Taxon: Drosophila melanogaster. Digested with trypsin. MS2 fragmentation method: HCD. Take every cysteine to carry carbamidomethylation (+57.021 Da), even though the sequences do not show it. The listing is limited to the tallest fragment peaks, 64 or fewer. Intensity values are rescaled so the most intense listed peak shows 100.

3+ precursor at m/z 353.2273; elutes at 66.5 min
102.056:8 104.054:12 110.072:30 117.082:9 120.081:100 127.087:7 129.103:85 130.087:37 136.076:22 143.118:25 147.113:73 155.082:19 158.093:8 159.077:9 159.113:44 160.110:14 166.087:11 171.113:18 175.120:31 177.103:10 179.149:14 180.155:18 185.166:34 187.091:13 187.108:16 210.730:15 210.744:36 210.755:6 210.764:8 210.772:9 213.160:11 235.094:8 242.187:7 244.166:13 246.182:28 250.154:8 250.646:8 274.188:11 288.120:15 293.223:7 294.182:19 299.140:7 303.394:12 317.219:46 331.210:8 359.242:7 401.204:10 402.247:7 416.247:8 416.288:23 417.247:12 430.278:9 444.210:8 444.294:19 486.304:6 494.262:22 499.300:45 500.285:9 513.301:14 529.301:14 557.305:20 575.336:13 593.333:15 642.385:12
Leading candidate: LKTGELVAVK (high)
Modified residues: none | Calculated monoisotopic mass: 1056.6543 Da | Precursor mass error: +5.4 ppm | Matched intensity: 33% | Backbone bonds with an ion: 6 of 9 | Taxon: Drosophila melanogaster | Order not fixed by the main ion series: L1-K2, T3-E5
Marked peaks:
y1-H2O	129.103
y1	147.113
y3	317.219
y3(2+)	159.113
y1-NH3	130.087
y2	246.182
y4	416.288
TGE internal	288.120
b5	529.301
b6	642.385
TGEL internal	401.204
immonium E	102.056
b2	242.187